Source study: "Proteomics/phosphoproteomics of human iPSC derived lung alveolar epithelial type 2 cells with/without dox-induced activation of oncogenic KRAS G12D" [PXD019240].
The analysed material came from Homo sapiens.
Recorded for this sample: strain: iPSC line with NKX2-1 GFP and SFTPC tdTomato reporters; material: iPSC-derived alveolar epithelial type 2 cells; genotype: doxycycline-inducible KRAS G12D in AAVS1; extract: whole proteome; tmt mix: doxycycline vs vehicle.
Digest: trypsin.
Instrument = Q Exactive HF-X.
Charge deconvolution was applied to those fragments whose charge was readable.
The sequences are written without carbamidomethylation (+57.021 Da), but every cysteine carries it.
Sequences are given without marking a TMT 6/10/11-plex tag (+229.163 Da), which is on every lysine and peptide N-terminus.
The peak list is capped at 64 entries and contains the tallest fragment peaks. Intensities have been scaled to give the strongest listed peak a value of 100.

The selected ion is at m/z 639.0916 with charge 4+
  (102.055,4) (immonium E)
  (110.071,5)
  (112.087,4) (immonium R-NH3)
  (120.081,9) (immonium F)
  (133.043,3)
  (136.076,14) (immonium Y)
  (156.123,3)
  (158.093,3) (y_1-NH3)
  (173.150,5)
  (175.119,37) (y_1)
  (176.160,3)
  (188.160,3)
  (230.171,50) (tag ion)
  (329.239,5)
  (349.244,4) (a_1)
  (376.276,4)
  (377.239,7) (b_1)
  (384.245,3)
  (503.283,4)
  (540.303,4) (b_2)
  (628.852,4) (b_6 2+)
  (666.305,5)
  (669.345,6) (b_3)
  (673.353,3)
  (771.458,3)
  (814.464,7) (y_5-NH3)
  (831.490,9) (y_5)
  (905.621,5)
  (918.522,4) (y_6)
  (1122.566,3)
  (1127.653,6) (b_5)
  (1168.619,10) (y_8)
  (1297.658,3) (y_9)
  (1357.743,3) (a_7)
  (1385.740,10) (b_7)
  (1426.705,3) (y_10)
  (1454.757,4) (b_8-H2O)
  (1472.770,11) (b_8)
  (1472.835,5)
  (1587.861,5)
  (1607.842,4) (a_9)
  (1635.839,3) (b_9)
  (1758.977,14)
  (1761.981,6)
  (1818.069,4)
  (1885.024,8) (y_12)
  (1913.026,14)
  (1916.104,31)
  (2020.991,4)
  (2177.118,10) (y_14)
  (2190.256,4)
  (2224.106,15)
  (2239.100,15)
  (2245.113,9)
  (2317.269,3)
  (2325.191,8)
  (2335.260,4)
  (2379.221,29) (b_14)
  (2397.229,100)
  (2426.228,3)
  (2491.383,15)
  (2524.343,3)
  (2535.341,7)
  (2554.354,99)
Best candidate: FYETKEESYSPSKDR
Estimated probability: 99%
Other possibilities: none close
Modifications: only the fixed ones | Formula: C106[13C]12H180N23[15N]3O36 | Monoisotopic mass: 2552.3367 Da | Backbone bonds with an ion: 10 of 14 | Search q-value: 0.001 | Protein match: Remodeling and spacing factor 1 (RSF1, Q96T23) | Position in protein: 464-478 | Species: Homo sapiens | Order taken from the database: T4-K5, P11-D14